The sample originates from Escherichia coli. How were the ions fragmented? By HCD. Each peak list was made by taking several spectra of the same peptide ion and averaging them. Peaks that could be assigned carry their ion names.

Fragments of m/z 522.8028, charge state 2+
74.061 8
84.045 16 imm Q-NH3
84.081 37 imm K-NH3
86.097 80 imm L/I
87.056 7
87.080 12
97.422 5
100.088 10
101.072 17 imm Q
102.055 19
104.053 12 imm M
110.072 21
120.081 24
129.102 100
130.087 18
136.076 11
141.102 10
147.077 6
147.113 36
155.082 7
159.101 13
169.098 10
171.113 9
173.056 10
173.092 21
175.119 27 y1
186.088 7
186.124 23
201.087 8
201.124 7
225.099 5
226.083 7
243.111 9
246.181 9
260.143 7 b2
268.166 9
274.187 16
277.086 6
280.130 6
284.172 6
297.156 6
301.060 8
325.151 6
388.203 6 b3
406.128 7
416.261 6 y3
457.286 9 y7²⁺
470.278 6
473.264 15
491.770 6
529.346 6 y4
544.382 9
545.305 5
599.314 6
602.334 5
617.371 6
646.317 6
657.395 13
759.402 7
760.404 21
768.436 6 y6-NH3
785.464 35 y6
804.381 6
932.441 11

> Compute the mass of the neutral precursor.
Multiplying (m/z − 1.00728) by 2 gives a neutral mass of 1043.591 Da.

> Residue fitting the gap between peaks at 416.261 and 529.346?
The interval measures 113.085 and matches leucine or isoleucine (L/I), residue mass 113.084.

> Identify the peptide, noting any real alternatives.
MKQQIQLR
Match confidence: 99%
Alternatives: none in contention

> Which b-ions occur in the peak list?
b2 and b3.

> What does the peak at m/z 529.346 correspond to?
Assignment for m/z 529.346: y4, i.e. the last 4 residues (IQLR), charge 1+.

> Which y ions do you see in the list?
y1, y3, y4, y6 and y7.